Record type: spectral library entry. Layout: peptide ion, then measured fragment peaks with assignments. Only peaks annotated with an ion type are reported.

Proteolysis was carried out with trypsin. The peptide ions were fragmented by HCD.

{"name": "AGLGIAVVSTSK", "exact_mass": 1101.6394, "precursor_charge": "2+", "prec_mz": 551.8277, "ms2": [[86.097, 100, "imm. L/I"], [691.398, 57, "y7"], [861.503, 33, "y9"], [299.171, 21, "b4"], [384.260, 20, "a5"], [422.224, 20, "y4"], [143.118, 18, "internal GL-CO"], [620.361, 18, "y6"], [521.293, 18, "y5"], [242.150, 15, "b3"], [171.112, 13, "internal GL"], [804.483, 10, "y8"], [101.071, 9, "a2"], [234.145, 9, "y2"], [129.102, 9, "y1-H2O"], [335.192, 7, "y3"], [271.176, 7, "a4"], [84.081, 7, "imm. K-NH3"], [412.256, 7, "b5"], [228.134, 7, "internal GLG"], [147.113, 6, "y1"], [341.216, 6, "internal GLGI"], [129.066, 5, "b2"], [542.823, 5, "p-H2O++"]]}
Confidence: 99%